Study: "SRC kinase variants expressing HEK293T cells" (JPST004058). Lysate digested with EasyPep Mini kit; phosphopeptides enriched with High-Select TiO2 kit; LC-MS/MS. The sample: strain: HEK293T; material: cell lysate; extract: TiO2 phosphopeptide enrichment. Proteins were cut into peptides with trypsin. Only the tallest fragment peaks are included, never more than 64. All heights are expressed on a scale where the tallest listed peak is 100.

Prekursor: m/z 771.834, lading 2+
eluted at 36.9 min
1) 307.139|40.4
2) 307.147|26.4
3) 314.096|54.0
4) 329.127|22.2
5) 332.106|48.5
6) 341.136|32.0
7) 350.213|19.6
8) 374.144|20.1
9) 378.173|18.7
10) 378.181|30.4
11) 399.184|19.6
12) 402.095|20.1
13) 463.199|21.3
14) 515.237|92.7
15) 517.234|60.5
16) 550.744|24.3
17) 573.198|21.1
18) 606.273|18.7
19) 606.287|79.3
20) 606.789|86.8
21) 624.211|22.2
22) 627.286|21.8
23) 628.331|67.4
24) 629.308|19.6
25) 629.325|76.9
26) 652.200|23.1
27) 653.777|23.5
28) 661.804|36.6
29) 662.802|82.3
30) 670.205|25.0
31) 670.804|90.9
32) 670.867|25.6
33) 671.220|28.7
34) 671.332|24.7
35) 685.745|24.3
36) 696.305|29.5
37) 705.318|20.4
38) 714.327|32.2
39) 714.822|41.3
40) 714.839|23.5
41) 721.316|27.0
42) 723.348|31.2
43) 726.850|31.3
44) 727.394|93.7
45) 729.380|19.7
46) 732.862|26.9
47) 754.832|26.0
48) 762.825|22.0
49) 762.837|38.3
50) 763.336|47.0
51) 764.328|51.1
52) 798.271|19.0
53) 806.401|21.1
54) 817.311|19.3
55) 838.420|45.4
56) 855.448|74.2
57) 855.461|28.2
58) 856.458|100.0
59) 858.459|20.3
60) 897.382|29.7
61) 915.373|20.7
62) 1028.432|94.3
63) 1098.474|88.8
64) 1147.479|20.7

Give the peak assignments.
307.147 y2 +C[+57.0215]K
378.181 y3 +A
515.237 y4 +H
628.331 y5 +L
727.394 y6 +V
855.448 y7 +Q
1098.474 y8 +Y[+79.9663]
606.287 y9++ +L
670.804 y10++ +E
714.327 y11++ +S
332.106 b3 +DSE
1028.432 b8
838.420 y7-NH3
661.804 y10-H2O++
705.318 y11-H2O++
314.096 b3-H2O
670.205 b5-H2O
798.271 b6-H2O
1147.479 b9-H2O
762.837 parent-H2O++
763.336 parent-NH3++
573.198 int SELY[+79.9663]
606.789 y9++ iso1
714.822 y11++ iso1

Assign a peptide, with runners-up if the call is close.
DSELY[+79.9663]QVLHAC[+57.0215]K
Estimated confidence: 99%